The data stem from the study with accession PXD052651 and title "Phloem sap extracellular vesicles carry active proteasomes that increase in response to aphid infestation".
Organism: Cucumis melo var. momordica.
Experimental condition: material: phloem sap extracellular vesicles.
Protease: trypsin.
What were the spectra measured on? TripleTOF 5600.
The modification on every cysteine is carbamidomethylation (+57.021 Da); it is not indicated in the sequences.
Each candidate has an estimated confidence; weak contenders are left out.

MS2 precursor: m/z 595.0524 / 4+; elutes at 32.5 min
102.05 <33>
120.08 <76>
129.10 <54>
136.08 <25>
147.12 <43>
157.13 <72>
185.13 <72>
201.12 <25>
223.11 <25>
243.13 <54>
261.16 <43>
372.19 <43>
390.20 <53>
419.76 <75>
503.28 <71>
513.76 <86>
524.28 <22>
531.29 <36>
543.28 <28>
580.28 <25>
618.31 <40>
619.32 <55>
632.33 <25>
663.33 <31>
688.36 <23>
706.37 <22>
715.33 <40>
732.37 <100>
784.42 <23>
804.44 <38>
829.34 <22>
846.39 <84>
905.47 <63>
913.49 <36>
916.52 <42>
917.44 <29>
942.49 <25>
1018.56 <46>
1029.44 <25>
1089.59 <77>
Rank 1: LASYLDKVQALEEANNDLENK (secure, 99%)
PTMs: none
Molecular formula: C102H165N27O38
Precursor error: -0.2 ppm
Matched intensity: 52%
Bond coverage: 11 of 20
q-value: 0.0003
Species: Homo sapiens
Measured neutral mass: 2376.180 Da
Stretches of unproven order: L1-A2, S3-D6, K7-Q9, L11-E13
Ions assigned:
102.05 <33> "immonium E"
120.08 <76> "unassigned"
129.10 <54> "y1-H2O"
136.08 <25> "immonium Y"
147.12 <43> "y1"
157.13 <72> "a2"
185.13 <72> "b2"
201.12 <25> "unassigned"
223.11 <25> "unassigned"
243.13 <54> "internal-LE"
261.16 <43> "y2"
372.19 <43> "y3-H2O"
390.20 <53> "y3"
419.76 <75> "unassigned"
503.28 <71> "y4"
513.76 <86> "unassigned"
524.28 <22> "unassigned"
531.29 <36> "unassigned"
543.28 <28> "unassigned"
580.28 <25> "unassigned"
618.31 <40> "y5"
619.32 <55> "unassigned"
632.33 <25> "unassigned"
663.33 <31> "b6"
688.36 <23> "unassigned"
706.37 <22> "unassigned"
715.33 <40> "y6-NH3"
732.37 <100> "unassigned"
784.42 <23> "unassigned"
804.44 <38> "unassigned"
829.34 <22> "unassigned"
846.39 <84> "y7"
905.47 <63> "unassigned"
913.49 <36> "unassigned"
916.52 <42> "unassigned"
917.44 <29> "y8"
942.49 <25> "unassigned"
1018.56 <46> "b9"
1029.44 <25> "y9-NH3"
1089.59 <77> "b10"